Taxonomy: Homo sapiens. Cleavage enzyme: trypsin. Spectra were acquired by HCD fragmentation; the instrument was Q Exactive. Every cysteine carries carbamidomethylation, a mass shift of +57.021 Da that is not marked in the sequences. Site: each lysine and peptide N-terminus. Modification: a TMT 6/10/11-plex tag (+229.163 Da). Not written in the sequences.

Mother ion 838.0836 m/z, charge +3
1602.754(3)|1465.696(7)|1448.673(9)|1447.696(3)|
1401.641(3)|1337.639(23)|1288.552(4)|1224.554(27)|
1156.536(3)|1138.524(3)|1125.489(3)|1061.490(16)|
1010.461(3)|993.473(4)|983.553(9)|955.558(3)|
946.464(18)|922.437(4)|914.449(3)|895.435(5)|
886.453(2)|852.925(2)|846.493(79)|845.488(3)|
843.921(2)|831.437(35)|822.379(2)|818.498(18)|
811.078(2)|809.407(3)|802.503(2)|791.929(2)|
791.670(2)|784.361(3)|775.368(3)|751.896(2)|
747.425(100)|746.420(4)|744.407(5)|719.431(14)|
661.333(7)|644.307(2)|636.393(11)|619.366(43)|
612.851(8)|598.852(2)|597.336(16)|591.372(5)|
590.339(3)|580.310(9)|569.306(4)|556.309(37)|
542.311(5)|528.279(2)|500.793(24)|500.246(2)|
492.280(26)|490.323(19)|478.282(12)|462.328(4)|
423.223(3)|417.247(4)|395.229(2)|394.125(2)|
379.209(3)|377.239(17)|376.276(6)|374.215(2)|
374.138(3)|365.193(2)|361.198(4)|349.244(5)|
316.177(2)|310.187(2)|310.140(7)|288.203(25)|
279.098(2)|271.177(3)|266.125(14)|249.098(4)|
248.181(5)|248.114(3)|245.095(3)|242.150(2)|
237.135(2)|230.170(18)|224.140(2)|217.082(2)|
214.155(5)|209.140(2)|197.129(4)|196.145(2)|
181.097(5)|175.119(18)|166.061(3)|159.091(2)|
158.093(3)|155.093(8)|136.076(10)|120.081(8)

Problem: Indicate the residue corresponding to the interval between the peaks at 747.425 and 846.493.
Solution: A residue mass of 99.068, that of valine (V), matches the observed gap of 99.068.

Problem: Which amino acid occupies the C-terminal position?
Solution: R (arginine).

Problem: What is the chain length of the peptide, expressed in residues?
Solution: Its length is 18 residues.

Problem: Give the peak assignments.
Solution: 175.119 is y1 +R; 288.203 is y2 +I; 417.247 is y3 +E; 661.333 is y5 +PM[+15.9949]; 895.435 is y7 +SF; 1010.461 is y8 +D; 1125.489 is y9 +D; 1288.552 is y10 +Y; 1401.641 is y11 +L; 377.239 is b1 +F; 490.323 is b2 +L; 619.366 is b3 +E; 747.425 is b4 +Q; 846.493 is b5 +V; 983.553 is b6 +H; 492.280 is b6++; 556.309 is b7++ +Q; 612.851 is b8++ +L; 751.896 is b10++ +YD; 809.407 is b11++ +D; 852.925 is b12++ +S; 158.093 is y1-NH3; 271.177 is y2-NH3; 597.336 is y5-CH4SO; 644.307 is y5-NH3; 744.407 is y6-CH4SO; 831.437 is y7-CH4SO; 946.464 is y8-CH4SO; 1061.490 is y9-CH4SO; 1224.554 is y10-CH4SO; 1337.639 is y11-CH4SO; 1465.696 is y12-CH4SO; 1602.754 is y13-CH4SO; 843.921 is b12-H2O++; 349.244 is a1; 462.328 is a2; 591.372 is a3; 719.431 is a4; 818.498 is a5; 955.558 is a6; 209.140 is internal-VH-CO; 214.155 is internal-QL-CO; 237.135 is internal-VH; 242.150 is internal-QL; 245.095 is internal-PM[+15.9949]; 266.125 is internal-HQ; 279.098 is internal-YD; 365.193 is internal-QVH; 374.138 is internal-PM[+15.9949]E; 379.209 is internal-HQL; 394.125 is internal-YDD; 120.081 is F immonium; 136.076 is Y immonium; 230.170 is whole tag

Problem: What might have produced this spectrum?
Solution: FLEQVHQLYDDSFPM[+15.9949]EIR 0.99

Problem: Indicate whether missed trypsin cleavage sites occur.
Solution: Count: 0.